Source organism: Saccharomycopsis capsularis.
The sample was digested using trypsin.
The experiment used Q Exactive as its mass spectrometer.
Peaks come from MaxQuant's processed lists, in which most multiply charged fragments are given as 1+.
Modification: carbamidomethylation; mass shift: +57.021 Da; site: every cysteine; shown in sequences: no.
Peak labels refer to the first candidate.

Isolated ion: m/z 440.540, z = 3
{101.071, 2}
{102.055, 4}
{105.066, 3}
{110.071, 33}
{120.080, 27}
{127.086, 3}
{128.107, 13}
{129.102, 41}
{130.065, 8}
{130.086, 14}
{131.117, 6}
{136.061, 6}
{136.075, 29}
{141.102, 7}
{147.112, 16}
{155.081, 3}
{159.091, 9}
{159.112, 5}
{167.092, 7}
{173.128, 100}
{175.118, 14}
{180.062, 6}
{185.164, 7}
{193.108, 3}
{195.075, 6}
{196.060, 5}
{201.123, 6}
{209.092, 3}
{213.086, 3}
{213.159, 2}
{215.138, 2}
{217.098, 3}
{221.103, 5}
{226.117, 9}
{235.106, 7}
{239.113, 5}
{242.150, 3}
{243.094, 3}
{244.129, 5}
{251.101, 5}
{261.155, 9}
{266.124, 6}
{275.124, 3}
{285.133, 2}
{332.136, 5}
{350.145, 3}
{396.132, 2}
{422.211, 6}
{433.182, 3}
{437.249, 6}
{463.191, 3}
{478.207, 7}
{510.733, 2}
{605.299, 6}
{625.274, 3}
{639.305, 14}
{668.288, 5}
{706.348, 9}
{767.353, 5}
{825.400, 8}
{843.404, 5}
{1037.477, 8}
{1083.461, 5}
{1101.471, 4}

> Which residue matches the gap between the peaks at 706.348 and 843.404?
The gap amounts to 137.056; the matching residue is histidine (H) at residue mass 137.059.

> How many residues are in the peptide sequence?
Length: 11 residues.

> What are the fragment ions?
* 147.11 = y1
* 261.16 = y2
* 605.30 = y5
* 706.35 = y6
* 843.40 = y7
* 422.21 = y7(2+)
* 201.12 = b2
* 129.10 = y1-H2O
* 130.09 = y1-NH3
* 244.13 = y2-NH3
* 825.40 = y7-H2O
* 1101.47 = y9-H2O
* 173.13 = a2
* 221.10 = internal HT-H2O
* 239.11 = internal HT
* 102.06 = immonium E
* 110.07 = immonium H
* 159.09 = immonium W

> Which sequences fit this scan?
{"SIEM[Oxidation]HTGTWNK": "almost certain"}

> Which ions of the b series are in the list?
b2.